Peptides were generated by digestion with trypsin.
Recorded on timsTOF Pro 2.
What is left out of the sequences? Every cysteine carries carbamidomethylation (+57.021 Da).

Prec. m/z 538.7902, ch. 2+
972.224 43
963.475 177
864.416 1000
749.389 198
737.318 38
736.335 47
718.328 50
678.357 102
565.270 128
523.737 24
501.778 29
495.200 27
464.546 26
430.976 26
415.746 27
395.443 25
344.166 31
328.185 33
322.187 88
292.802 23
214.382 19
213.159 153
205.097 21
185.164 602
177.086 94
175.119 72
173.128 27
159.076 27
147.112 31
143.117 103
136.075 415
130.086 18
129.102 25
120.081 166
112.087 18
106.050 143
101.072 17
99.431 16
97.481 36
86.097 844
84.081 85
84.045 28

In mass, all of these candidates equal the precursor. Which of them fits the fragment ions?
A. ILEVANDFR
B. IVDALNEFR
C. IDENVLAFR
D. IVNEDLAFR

Best fit: B
Matched ions (b and y): 3 for A, 9 for B, 3 for C and 5 for D.

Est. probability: 0.99
Marked peaks: y1 +R = 175.12, y2 +F = 322.19, y4 +NE = 565.27, y5 +L = 678.36, y6 +A = 749.39, y7 +D = 864.42, y8 +V = 963.48, b2 +IV = 213.16, b3 +D = 328.19, a2 = 185.16, imm E-H2O = 84.05, imm L/I = 86.10, imm R-NH3 = 112.09, imm F = 120.08